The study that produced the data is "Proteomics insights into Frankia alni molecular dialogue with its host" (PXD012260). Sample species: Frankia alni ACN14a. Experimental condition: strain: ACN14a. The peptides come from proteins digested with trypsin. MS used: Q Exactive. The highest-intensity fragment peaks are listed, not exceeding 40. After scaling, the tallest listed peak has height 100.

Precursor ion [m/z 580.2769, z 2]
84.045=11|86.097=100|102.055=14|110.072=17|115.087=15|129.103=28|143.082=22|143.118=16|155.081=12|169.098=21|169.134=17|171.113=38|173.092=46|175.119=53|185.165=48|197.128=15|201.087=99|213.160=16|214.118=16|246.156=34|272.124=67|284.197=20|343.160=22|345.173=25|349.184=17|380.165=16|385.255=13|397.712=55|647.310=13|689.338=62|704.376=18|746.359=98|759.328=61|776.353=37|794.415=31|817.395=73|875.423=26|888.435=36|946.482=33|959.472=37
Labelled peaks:
- 84.045: immonium E-18
- 102.055: immonium E
- 115.087: int. AA-28
- 143.082: int. AA
- 155.081: int. GP
- 173.092: a2
- 175.119: y1
- 201.087: b2
- 214.118: int. AAA
- 272.124: b3
- 343.160: b4
- 345.173: y6^2+
- 349.184: y3
- 689.338: y6
- 746.359: y7
- 817.395: y8
- 888.435: y9
- 959.472: y10
Plausible peptides: {"AEAAAGPGWSSR": "firm"}
Molecular formula: C49H74N16O17
Theoretical neutral mass: 1158.5418 Da
Precursor mass error: -2.2 ppm
Share of listed intensity explained: 52%
Bonds covered: 7 of 11
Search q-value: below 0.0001
Source protein: CRISPR-associated protein (FRAAL0453, Q0RTH0)
Organism: Frankia alni
Measured neutral mass: 1158.539 Da
Order not fixed by the main ion series: A1-E2, P7-W9
Another precursor seems to contribute: VALVEQSQER, 2+, precursor 579.81. Ions: b2 171.113, b3 284.197, y5 647.310, y6 776.353, y7 875.423